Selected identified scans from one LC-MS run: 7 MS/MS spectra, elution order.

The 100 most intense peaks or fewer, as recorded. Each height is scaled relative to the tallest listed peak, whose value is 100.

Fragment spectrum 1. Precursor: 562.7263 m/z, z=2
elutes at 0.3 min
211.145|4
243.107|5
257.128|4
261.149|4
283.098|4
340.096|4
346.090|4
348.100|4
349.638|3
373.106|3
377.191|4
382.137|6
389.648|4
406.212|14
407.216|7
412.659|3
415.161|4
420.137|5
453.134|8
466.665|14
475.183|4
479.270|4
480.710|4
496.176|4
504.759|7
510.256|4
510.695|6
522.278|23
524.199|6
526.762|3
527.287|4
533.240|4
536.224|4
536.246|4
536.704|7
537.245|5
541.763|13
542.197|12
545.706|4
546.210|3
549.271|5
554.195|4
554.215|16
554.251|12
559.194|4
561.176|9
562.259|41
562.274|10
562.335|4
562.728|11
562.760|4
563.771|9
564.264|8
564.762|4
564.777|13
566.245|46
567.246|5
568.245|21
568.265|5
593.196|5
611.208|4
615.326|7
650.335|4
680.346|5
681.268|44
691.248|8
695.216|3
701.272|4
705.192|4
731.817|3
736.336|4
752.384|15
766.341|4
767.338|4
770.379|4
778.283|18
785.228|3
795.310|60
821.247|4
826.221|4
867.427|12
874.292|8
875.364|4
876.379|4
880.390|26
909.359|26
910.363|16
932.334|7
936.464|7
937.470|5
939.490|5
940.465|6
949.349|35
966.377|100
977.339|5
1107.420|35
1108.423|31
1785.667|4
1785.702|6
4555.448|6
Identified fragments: 406.21: y3 +C[+57.0215]VK, 566.25: y4 +C[+57.0215], 681.27: y5 +D, 795.31: y6 +N, 909.36: y7 +N, 966.38: y8 +G, 778.28: y6-NH3, 389.65: y6-NH3²⁺, 949.35: y8-NH3, 475.18: y8-NH3²⁺, 510.70: y9-NH3²⁺, 554.22: parent-NH3²⁺, 562.73: parent²⁺, 243.11: int. AGN, 420.14: int. C[+57.0215]C[+57.0215]V, 407.22: y3 13C, 567.25: y4 13C, 910.36: y7 13C
Proposed peptides:
1) SAGNNDC[+57.0215]C[+57.0215]VK - 99%
Precursor neutral mass: 1123.438 Da | Order taken from the database: S1-A2, C8-K10

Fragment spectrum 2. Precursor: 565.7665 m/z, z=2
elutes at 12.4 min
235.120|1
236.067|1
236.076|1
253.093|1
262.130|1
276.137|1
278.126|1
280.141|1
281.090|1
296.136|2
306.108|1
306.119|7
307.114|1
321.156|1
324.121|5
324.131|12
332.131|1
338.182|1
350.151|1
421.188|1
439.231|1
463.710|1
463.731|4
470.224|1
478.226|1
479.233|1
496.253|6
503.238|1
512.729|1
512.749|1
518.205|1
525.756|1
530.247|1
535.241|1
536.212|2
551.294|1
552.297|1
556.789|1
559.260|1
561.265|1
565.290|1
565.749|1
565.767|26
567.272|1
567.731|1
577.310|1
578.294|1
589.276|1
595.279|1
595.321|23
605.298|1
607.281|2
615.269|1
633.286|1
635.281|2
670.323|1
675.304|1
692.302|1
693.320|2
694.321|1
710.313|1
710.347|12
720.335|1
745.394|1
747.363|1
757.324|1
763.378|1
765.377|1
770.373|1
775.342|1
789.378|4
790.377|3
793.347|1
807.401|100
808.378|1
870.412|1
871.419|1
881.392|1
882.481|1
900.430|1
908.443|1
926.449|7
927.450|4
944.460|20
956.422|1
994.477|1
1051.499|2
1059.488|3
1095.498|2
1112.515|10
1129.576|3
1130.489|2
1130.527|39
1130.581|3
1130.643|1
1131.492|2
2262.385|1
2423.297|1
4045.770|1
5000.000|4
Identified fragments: 338.18: y2 +YR, 439.23: y3 +T, 496.25: y4 +G, 595.32: y5 +V, 710.35: y6 +D, 807.40: y7 +P, 944.46: y8 +H, 1059.49: y9 +D, 530.25: y9²⁺, 324.13: b3 +ADH, 421.19: b4 +P, 536.21: b5 +D, 635.28: b6 +V, 692.30: b7 +G, 793.35: b8 +T, 956.42: b9 +Y, 321.16: y2-NH3, 577.31: y5-H2O, 578.29: y5-NH3, 693.32: y6-NH3, 926.45: y8-H2O, 463.73: y8-H2O²⁺, 306.12: b3-H2O, 518.21: b5-H2O, 775.34: b8-H2O, 296.14: a3, 607.28: a6, 565.77: parent²⁺, 1130.53: parent, 235.12: int. HP, 253.09: int. DH, 470.22: int. PDVGT, 633.29: int. PDVGTY, 694.32: y6-NH3 13C, 927.45: y8-H2O 13C
Proposed peptides:
1) ADHPDVGTYR - 99%
Precursor neutral mass: 1129.518 Da | Order taken from the database: none

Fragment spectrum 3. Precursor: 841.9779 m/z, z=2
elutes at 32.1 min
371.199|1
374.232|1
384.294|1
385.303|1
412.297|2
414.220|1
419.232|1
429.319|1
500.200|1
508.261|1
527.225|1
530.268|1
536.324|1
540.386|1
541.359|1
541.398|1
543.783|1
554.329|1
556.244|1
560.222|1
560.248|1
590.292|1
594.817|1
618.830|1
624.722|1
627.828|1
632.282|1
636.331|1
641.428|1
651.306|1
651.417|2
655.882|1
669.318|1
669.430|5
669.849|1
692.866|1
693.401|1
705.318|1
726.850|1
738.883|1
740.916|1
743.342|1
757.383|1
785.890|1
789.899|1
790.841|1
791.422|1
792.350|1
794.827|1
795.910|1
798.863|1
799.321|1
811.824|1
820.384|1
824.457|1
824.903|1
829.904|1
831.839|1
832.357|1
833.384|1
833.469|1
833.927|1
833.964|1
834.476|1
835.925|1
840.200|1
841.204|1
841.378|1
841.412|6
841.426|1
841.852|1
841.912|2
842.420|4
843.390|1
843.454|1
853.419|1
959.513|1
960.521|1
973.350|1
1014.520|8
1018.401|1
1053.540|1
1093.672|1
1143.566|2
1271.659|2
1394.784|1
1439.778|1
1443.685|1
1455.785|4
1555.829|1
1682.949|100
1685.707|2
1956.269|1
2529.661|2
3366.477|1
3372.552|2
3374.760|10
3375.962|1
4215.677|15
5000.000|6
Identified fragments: 590.29: y5, 705.32: y6 +D, 1014.52: y9 +PLV, 1143.57: y10 +E, 1271.66: y11 +K, 636.33: y11²⁺, 1455.79: y13 +AI, 412.30: b4, 540.39: b5 +K, 669.43: b6 +E, 1093.67: b10, 1394.78: b13 +SVD, 627.83: y11-NH3²⁺, 651.42: b6-H2O, 833.47: parent-NH3²⁺, 1682.95: parent, 833.96: parent-NH3²⁺ 13C
Proposed peptides:
1) KVAIKEPLVDSVDNR - 90%
Precursor neutral mass: 1681.941 Da | Order taken from the database: K1-V2, A3-I4, P7-V9, S11-D13, N14-R15

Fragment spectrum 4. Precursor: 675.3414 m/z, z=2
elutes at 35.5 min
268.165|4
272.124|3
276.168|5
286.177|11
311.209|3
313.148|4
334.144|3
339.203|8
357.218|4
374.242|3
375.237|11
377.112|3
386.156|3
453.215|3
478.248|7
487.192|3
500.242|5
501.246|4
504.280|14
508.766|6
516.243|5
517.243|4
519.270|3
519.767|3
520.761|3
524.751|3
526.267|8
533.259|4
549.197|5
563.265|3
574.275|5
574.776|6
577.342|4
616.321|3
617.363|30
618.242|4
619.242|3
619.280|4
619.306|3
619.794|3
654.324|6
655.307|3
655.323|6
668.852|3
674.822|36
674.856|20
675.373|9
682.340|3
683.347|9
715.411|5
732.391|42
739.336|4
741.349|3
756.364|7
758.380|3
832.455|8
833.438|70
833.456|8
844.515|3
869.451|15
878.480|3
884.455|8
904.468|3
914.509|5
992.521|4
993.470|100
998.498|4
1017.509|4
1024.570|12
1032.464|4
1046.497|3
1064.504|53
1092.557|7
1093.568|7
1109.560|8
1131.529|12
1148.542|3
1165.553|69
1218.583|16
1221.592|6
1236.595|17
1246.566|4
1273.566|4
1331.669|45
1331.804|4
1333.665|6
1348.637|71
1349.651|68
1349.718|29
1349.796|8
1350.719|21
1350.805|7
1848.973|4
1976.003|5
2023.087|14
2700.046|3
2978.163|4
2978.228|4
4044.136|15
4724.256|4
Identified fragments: 276.17: y2 +TR, 375.24: y3 +V, 504.28: y4 +E, 617.36: y5 +I, 732.39: y6 +D, 833.44: y7 +T, 993.47: y8 +C[+57.0215], 1064.50: y9 +A, 1165.55: y10 +T, 1236.60: y11 +A, 286.18: b3 +IAT, 357.22: b4 +A, 1046.50: y9-H2O, 574.28: y10-H2O²⁺, 1218.58: y11-H2O, 268.17: b3-H2O, 339.20: b4-H2O, 377.11: int. C[+57.0215]TD, 574.78: y10-H2O²⁺ 13C
Proposed peptides:
1) IATAC[+57.0215]TDIEVTR - 99%
Precursor neutral mass: 1348.668 Da | Order taken from the database: T11-R12

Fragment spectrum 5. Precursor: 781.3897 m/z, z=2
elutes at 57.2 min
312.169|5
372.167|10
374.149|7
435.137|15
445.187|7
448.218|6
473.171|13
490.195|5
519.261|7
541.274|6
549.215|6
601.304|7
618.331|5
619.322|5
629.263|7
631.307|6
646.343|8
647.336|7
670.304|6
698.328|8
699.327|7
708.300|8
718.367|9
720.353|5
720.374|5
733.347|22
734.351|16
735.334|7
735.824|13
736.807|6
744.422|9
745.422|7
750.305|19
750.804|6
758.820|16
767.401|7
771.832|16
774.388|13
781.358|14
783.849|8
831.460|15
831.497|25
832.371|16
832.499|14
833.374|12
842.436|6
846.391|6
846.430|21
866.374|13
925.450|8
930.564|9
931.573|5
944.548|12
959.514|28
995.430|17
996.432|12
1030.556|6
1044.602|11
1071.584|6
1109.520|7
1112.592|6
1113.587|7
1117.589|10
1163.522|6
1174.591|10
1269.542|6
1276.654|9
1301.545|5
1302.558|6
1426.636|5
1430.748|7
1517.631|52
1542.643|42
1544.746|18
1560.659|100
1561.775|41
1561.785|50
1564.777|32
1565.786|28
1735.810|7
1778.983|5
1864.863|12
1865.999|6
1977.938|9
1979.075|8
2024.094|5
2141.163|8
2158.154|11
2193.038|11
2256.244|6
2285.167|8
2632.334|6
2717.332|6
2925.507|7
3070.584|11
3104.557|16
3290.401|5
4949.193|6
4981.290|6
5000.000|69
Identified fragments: 448.22: y4, 618.33: y6 +GL, 733.35: y7 +D, 846.43: y8 +I, 959.51: y9 +L, 1030.56: y10 +A, 1117.59: y11 +S, 1430.75: y14 +QNA, 374.15: b3 +MQN, 445.19: b4 +A, 601.30: y6-NH3, 698.33: b7-H2O, 1561.78: parent, 699.33: b7-H2O 13C, 734.35: y7 13C
Proposed peptides:
1) MQNASALIDGLSGER - 90%
Precursor neutral mass: 1560.765 Da | Order taken from the database: Q2-N3, G10-L11, S12-R15

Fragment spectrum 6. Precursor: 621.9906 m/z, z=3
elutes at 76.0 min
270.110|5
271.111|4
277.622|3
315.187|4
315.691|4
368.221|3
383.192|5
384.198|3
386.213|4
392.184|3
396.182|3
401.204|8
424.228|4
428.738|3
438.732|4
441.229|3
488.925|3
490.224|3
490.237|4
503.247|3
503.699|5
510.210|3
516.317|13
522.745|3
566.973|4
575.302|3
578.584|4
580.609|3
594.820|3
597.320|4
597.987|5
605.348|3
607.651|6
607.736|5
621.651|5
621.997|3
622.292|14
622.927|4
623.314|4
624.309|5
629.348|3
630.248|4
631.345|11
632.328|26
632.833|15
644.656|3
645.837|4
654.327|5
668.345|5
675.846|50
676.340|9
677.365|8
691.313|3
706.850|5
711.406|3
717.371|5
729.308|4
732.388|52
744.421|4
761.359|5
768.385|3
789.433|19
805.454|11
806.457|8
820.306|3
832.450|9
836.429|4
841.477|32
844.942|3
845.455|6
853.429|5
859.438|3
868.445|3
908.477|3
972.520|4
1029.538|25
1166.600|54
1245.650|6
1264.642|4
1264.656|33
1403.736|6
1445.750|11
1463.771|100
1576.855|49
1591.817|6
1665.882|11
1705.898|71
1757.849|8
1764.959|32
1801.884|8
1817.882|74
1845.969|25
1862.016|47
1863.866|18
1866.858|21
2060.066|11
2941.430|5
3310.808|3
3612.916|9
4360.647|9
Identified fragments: 516.32: y4, 631.35: y5 +D, 744.42: y6 +L, 841.48: y7 +P, 972.52: y8 +M, 1029.54: y9 +G, 1166.60: y10 +H, 632.33: y11²⁺ +P, 675.85: y12²⁺ +S, 1463.77: y13 +L, 732.39: y13²⁺, 1576.86: y14 +I, 1705.90: y15 +E, 401.20: b4, 1245.65: y11-H2O, 1445.75: y13-H2O, 844.94: y15-NH3²⁺, 270.11: b3-H2O, 383.19: b4-H2O, 503.25: b10-H2O²⁺, 836.43: b16-H2O²⁺, 622.00: parent³⁺, 632.83: y11²⁺ 13C
Proposed peptides:
1) GTEILSPHGMPLDLLDR - 99%
Precursor neutral mass: 1862.950 Da | Order taken from the database: G1-T2, L14-R17

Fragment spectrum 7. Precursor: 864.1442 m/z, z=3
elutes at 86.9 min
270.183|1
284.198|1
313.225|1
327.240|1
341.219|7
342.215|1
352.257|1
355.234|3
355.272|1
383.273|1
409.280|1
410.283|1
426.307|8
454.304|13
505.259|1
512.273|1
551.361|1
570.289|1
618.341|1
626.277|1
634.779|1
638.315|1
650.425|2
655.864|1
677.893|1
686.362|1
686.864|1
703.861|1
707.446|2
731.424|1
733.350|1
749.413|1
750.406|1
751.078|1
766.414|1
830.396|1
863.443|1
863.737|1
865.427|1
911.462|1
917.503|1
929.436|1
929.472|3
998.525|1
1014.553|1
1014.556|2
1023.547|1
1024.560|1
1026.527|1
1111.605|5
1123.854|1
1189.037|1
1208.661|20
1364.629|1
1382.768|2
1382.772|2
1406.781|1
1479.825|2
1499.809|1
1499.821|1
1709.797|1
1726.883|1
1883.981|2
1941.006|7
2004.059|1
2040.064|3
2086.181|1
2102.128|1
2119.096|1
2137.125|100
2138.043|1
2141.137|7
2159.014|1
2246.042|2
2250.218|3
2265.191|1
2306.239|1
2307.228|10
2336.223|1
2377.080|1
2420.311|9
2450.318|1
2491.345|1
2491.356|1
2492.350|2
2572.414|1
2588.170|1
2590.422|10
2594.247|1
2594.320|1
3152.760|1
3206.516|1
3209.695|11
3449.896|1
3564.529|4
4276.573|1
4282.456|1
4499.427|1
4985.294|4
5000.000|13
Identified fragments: 505.26: y4, 618.34: y5 +I, 731.42: y6 +L, 917.50: y7 +W, 1014.56: y8 +P, 1111.61: y9 +P, 1208.66: y10 +P, 686.36: y11²⁺ +Y, 1499.82: y12 +K, 1883.98: y16, 1941.01: y17 +G, 2040.06: y18 +V, 2137.13: y19 +P, 2250.22: y20 +I, 2307.23: y21 +G, 2420.31: y22 +L, 2491.36: y23 +A, 284.20: b3 +VAL, 341.22: b4 +G, 454.30: b5 +I, 650.43: b7 +PV, 707.45: b8 +G, 1382.77: b14, 1479.83: b15 +P, 2086.18: b20, 313.23: a4, 426.31: a5, 2590.42: parent, 355.23: int. ALGI, 686.86: y11²⁺ 13C, 2492.35: y23 13C
Proposed peptides:
1) VALGIPVGPTADKYPPPWLIAMQR - 90%
Precursor neutral mass: 2589.411 Da | Order taken from the database: P9-D12, A21-R24

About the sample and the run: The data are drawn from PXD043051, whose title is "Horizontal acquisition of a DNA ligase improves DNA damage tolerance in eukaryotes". The origin of the sample is Adineta vaga. The sample: material: whole animal soluble protein extract. Digestion: trypsin. MS instrument: timsTOF Pro.